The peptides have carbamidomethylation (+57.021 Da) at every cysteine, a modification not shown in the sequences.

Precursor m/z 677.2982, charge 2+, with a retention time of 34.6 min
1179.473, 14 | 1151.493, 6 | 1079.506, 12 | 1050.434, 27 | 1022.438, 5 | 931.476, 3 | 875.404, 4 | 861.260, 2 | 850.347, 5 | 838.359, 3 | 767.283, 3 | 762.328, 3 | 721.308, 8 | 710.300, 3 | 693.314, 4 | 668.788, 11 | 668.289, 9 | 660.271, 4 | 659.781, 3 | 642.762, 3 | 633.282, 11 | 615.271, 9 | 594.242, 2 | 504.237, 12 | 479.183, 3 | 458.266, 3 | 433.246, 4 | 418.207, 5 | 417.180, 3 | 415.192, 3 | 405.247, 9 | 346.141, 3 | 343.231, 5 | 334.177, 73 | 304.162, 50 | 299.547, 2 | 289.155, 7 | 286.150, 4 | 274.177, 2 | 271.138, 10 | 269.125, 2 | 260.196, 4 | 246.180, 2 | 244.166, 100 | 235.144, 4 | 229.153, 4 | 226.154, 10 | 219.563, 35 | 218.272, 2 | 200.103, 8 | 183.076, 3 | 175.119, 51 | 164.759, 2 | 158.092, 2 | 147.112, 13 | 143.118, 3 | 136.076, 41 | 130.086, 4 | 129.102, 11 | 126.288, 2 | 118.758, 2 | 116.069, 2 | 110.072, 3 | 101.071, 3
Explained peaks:
175.119  y1+
304.162  y2+
504.237  y4+
633.282  y5+
762.328  y6+
875.404  y7+
200.103  b2+
479.183  b4+
721.308  b6+
850.347  b7+
1050.434  b9+
1179.473  b10+
158.092  y1-NH3+
286.150  y2-H2O+
415.192  y3-H2O+
615.271  y5-H2O+
183.076  b2-NH3+
693.314  a6+
1022.438  a9+
668.289  precursor-H2O++
668.788  precursor-NH3++
101.071  Q immonium
Rank 1: AQQELEEAEER plus a sodium ion in place of a proton (+21.982 Da), site not determined (90%)
Precursor neutral mass: 1352.582 Da

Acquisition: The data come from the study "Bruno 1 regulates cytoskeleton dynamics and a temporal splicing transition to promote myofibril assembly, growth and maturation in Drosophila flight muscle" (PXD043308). The specimen is from Drosophila melanogaster. Experimental condition: material: flight muscle. enzyme=trypsin. Acquisition: HCD on Q Exactive HF.